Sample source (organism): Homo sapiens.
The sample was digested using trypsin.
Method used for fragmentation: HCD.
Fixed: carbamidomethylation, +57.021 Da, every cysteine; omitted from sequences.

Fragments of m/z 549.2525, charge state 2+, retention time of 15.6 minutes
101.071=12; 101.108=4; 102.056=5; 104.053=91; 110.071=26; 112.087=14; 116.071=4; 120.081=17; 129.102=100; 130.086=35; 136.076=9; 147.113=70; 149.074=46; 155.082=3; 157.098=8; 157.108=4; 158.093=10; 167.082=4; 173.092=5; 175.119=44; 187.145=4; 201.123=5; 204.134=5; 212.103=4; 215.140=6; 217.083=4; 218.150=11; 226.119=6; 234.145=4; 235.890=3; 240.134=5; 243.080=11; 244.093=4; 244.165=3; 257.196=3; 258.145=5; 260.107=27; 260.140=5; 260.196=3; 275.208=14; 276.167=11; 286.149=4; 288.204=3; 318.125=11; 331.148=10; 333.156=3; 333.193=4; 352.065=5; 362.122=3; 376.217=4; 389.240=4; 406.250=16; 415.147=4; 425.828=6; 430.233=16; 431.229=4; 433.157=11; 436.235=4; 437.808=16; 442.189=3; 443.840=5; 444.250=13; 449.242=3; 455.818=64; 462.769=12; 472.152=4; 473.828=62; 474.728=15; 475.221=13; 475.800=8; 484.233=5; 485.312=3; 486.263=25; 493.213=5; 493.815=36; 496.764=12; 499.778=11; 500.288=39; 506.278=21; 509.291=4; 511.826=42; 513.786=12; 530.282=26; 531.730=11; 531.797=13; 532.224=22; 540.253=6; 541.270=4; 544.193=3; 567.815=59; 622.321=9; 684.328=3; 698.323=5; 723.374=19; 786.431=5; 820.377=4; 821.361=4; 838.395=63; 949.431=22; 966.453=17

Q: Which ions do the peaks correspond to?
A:
y1: 147.113
y2: 275.208
y3: 406.250
y5: 622.321
y6: 723.374
y7: 838.395
y8: 966.453
b2: 260.107
y1-H2O: 129.102
y1-NH3: 130.086
y2-H2O: 257.196
y7-H2O: 820.377
y7-NH3: 821.361
y8-NH3: 949.431
y8-H2O 2+: 474.728
y8-NH3 2+: 475.221
b2-NH3: 243.080
parent-H2O 2+: 540.253
int(DTSE): 433.157
imm(Q): 101.071
imm(K): 101.108
imm(E): 102.056
imm(M): 104.053

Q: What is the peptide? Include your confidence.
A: MQDTSEMKK, almost certain, 99%

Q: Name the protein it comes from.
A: Utrophin (UTRN, P46939), residues 721 to 729.

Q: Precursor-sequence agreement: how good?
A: +1.1 ppm, based on a calculated m/z of 549.2519.